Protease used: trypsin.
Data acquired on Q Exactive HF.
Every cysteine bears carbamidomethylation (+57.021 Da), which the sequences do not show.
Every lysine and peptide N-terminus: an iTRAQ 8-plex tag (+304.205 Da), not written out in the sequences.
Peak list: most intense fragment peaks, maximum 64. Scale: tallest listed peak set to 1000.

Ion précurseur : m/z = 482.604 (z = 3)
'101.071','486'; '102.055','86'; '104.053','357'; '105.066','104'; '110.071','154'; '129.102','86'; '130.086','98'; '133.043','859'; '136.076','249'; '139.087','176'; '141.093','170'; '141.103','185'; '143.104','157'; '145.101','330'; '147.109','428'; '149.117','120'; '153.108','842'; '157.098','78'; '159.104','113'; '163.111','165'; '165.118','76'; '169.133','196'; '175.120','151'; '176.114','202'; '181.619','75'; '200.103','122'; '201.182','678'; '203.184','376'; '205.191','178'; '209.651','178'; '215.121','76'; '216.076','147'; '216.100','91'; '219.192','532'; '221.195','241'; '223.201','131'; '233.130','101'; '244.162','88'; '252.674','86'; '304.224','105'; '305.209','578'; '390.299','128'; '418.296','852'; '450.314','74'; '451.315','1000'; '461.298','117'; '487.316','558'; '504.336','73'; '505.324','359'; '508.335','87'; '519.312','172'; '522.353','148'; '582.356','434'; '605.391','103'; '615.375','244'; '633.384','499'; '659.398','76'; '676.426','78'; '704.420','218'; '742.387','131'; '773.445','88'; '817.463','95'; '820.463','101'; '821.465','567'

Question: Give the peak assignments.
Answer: Q immonium at 101.071, M immonium at 104.053, C(cam) immonium at 133.043, intact tag at 305.209, a1 at 390.299, b1 at 418.296, y1 at 451.315, b2-H2O at 487.316, b2 at 505.324, y2 at 582.356, a3 at 605.391, b3-H2O at 615.375, b3 at 633.384, a4 at 676.426, b4 at 704.420, y3 at 742.387

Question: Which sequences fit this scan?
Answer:
  LSQACMK, near certain

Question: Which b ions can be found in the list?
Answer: b1, b2, b3 and b4.